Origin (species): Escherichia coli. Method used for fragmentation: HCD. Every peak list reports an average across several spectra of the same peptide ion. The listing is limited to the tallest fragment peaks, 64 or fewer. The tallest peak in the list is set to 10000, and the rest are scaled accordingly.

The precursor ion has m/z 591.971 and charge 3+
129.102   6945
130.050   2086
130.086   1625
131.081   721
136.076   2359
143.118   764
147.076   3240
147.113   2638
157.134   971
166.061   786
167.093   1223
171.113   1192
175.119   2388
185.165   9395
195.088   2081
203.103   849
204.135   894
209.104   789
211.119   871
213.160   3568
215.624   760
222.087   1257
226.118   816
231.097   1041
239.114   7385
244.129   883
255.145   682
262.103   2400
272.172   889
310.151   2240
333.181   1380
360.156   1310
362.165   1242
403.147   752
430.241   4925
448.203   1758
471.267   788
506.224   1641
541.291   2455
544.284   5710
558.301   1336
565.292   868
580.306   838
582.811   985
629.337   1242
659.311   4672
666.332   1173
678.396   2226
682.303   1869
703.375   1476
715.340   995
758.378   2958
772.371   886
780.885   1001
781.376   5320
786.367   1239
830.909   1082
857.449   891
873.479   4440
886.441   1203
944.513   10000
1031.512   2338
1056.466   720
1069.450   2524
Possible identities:
1) IVTEGDKSSVVN[Deamidated]NPTGR, good, 95%
Molecular formula: C73H124N22O29 | Theoretical neutral mass: 1772.8905 Da | Share of listed intensity explained: 38% | Bond coverage: 11 of 16 | Source protein: Stationary-phase-induced ribosome-associated protein (sra, P68191) | Location: 23-39 | Organism: Escherichia coli
Peak identities:
mz,ion
175.12,y1
185.17,a2
203.10,int(TE-CO)
213.16,b2
215.62,y4^2
231.10,int(TE)
244.13,int(DK)
403.15,int(TEGD)
430.24,y4
544.28,y5
558.30,b11^2
580.31,y11^2
659.31,y6
666.33,y13^2
758.38,y7
772.37,y15-H2O^2
781.38,y15^2
830.91,y16^2
857.45,y8
1031.51,y10